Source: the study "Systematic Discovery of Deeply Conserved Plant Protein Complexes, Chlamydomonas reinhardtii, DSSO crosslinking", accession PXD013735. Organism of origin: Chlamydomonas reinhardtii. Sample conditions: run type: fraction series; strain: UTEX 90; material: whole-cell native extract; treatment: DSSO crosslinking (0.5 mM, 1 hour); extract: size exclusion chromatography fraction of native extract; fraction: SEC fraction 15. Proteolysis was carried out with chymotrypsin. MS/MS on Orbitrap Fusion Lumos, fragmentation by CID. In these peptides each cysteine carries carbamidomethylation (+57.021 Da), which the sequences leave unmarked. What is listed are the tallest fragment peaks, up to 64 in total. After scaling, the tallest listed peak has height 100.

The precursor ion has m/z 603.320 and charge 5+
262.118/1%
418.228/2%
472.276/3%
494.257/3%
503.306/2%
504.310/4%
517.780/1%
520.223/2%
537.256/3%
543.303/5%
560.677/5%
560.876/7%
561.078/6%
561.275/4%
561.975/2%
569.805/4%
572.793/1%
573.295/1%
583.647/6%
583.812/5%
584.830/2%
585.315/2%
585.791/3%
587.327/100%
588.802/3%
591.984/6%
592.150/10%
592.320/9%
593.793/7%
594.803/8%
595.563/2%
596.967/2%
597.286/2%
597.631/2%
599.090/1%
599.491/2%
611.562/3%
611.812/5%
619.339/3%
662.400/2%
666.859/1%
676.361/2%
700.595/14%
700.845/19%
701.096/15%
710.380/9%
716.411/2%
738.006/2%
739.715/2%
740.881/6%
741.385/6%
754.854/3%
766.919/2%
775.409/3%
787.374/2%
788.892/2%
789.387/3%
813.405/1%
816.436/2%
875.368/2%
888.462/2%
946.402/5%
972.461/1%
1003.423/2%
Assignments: {"666.859": "y11^2+", "710.380": "y12^2+ +S", "766.919": "y13^2+ +I", "888.462": "y15^2+ +NE", "569.805": "b9^2+", "619.339": "b10^2+ +V", "676.361": "b11^2+ +N", "740.881": "b12^2+ +E", "494.257": "b12^3+", "584.830": "y10-NH3^2+", "741.385": "b12^2+ iso1"}
ID: RKVWLDPNEVNEISM[Oxidation]ANSRQNVRKL
Confidence: 90%
Chemical formula: C128H214N42O40S
Theoretical neutral mass: 3011.5723 Da
Intensity explained: 11%
Protein's organism: Chlamydomonas reinhardtii